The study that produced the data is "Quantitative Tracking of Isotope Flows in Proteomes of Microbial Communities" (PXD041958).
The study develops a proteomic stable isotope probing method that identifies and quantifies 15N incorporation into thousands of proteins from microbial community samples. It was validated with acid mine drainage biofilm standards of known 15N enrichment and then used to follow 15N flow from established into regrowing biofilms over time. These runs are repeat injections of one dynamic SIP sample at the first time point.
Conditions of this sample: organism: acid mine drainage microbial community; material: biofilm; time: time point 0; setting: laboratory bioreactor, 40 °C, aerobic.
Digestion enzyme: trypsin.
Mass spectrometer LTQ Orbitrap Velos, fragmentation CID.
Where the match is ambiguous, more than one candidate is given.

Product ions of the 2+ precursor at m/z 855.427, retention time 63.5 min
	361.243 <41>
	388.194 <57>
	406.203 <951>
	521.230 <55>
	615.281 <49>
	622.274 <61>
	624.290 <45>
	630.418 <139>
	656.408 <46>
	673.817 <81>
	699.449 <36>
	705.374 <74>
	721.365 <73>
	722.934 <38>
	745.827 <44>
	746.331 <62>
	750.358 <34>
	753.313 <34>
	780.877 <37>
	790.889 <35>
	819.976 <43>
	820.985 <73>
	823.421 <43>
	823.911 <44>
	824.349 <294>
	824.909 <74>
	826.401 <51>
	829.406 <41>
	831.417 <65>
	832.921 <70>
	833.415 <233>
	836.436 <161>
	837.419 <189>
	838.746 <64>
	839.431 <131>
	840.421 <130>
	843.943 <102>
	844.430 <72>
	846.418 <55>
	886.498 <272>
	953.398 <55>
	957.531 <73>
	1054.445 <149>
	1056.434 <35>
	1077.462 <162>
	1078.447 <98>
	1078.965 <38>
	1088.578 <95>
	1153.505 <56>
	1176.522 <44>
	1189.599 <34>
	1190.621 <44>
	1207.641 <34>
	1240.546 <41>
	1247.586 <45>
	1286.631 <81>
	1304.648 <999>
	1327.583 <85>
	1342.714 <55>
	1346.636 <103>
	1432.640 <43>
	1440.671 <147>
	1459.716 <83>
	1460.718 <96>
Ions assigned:
406.20,y(4)+
521.23,y(5)+
622.27,y(6)+
753.31,y(7)+
824.35,y(8)+
953.40,y(9)+
1054.45,y(10)+
1153.51,y(11)+
1240.55,y(12)+
1327.58,y(13)+
1440.67,y(14)+
656.41,b(6)+
886.50,b(8)+
957.53,b(9)+
1088.58,b(10)+
1304.65,b(12)+
388.19,y(4)-H2O+
1286.63,b(12)-H2O+
1460.72,b(14)-H2O+
846.42,precursor-H2O++
Candidates, best first:
#1 LRISSVTEAMTDSSGR (prob. 99%)
Chemical formula: C68H120N22O27S | Theoretical neutral mass: 1708.8414 Da | Explained intensity: 54% | Bond coverage: 11 of 15 | Observed mass: 1708.839 Da